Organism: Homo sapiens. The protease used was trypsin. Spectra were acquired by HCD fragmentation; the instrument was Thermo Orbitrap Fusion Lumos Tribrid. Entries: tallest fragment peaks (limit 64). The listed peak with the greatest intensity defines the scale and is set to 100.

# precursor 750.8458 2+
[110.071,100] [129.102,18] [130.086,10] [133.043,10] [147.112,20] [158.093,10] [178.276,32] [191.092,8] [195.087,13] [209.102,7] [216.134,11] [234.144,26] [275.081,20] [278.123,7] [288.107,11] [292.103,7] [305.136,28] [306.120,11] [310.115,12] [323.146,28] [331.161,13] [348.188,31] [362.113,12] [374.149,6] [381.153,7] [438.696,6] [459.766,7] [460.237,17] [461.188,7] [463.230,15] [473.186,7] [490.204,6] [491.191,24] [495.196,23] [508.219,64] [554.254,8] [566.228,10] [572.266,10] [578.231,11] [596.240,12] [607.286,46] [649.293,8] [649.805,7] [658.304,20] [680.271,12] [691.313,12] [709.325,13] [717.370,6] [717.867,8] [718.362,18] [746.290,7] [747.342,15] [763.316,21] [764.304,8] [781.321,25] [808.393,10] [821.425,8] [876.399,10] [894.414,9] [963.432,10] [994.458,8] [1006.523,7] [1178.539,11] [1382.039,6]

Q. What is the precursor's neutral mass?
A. 1499.677 Da; that is (m/z − 1.00728) times 2.

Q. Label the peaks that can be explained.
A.
y1+ 147.11
y2+ 234.14
y3+ 348.19
y4+ 508.22
y5+ 607.29
y7+ 821.43
y11+ 1178.54
y12++ 658.30
b3+ 323.15
b5+ 495.20
b6+ 566.23
b7+ 680.27
b8+ 781.32
b9+ 894.41
y1-H2O+ 129.10
y1-NH3+ 130.09
y2-H2O+ 216.13
y3-NH3+ 331.16
y4-H2O+ 490.20
y4-NH3+ 491.19
y12-H2O++ 649.29
b3-H2O+ 305.14
b3-NH3+ 306.12
b8-H2O+ 763.32
b8-NH3+ 764.30
b9-H2O+ 876.40
b9-H2O++ 438.70
a2+ 158.09
int. HG 195.09
int. AH 209.10
int. C(+57.02)N 275.08
int. HGD 310.12
int. C(+57.02)NS 362.11
int. VC(+57.02)N 374.15
int. AHGD 381.15
immonium H 110.07
immonium C(cam) 133.04

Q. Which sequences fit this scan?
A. NAHGDANTIVC(+57.02)NSK
Assignment confidence: 99%